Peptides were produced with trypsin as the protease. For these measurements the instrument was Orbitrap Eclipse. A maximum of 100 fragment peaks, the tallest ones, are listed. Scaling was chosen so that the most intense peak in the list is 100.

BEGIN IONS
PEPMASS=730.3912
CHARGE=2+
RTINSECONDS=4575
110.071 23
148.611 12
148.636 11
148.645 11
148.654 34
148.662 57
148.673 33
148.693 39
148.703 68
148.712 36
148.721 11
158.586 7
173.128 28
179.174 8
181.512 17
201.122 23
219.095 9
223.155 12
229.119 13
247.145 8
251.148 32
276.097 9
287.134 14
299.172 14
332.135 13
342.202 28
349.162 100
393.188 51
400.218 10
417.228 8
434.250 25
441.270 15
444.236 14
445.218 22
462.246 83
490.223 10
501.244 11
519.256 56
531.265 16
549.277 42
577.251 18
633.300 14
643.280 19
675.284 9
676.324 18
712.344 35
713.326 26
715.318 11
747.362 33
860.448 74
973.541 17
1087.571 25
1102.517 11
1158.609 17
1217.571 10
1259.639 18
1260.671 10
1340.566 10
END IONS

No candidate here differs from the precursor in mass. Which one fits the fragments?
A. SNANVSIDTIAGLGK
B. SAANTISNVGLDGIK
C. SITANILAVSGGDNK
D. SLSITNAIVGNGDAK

The answer is C.

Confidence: confident, 99%
Identified fragments: y5 (490.22), y6 (577.25), y7 (676.32), y8 (747.36), y9 (860.45), y11 (1087.57), y12 (1158.61), y13 (1259.64), b2 (201.12), a2 (173.13)